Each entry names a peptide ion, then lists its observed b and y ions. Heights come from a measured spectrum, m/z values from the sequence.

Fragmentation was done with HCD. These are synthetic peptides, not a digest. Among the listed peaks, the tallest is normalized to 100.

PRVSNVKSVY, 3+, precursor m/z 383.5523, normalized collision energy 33
182.081 100 y1
220.634 6 b4^2+
254.161 32 b2
277.656 5 b5^2+
281.150 4 y2
353.230 6 b3
391.238 5 b7^2+
434.754 53 b8^2+
440.262 20 b4
484.288 9 b9^2+
496.277 18 y4
554.305 83 b5
595.345 5 y5
653.373 62 b6
781.468 17 b7

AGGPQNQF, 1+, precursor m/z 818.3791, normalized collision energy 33
283.140 66 b4
408.188 16 y3
411.199 67 b5
525.242 100 b6
633.299 40 y5
653.300 43 b7
690.321 24 y6

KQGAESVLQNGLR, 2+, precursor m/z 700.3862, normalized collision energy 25
257.161 12 b2
345.224 5 y3
385.219 10 b4
459.267 10 y4
514.262 17 b5
587.326 20 y5
601.294 10 b6
636.339 76 y12^2+
799.478 15 y7
813.446 11 b8
886.510 37 y8
1015.553 28 y9
1086.590 5 y10
1143.612 100 y11
1271.670 43 y12

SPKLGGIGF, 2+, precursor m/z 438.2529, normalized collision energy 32
166.086 100 y1
185.092 7 b2
223.108 76 y2
313.187 5 b3
394.737 8 y8^2+
426.271 8 b4
483.293 7 b5
540.314 38 b6
653.398 39 b7
691.414 10 y7
710.420 21 b8
788.466 3 y8

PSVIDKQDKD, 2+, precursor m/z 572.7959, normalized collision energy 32
185.092 82 b2
262.140 29 y2
284.160 58 b3
377.167 15 y3
397.245 15 b4
480.753 25 y8^2+
505.225 20 y4
506.277 64 b9^2+
512.271 20 b5
524.269 40 y9^2+
633.320 38 y5
748.347 64 y6
861.431 100 y7
883.452 24 b8
960.500 36 y8
1047.532 71 y9

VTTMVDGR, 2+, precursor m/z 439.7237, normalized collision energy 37
175.119 12 y1
201.123 11 b2
232.140 100 y2
347.167 18 y3
446.236 35 y4
577.276 35 y5
678.324 55 y6
779.372 23 y7

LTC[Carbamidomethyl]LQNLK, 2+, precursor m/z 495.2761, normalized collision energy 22
147.113 6 y1
215.139 48 b2
260.197 2 y2
374.240 8 y3
375.170 8 b3
388.210 43 y6^2+
438.734 33 y7^2+
488.254 3 b4
502.298 16 y4
615.382 27 y5
730.355 2 b6
775.413 100 y6
843.439 2 b7
876.461 27 y7

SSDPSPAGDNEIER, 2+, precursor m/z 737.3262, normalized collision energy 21
175.119 2 y1
290.098 7 b3
304.162 3 y2
387.151 3 b4
417.246 1 y3
474.183 17 b5
500.738 12 y9^2+
544.254 2 y10^2+
592.781 100 y11^2+
642.273 6 b7
650.294 30 y12^2+
660.331 3 y5
693.810 2 y13^2+
699.294 2 b8
775.358 2 y6
832.380 8 y7
903.417 2 y8
1000.469 30 y9
1087.501 4 y10
1184.554 6 y11
1299.534 2 b13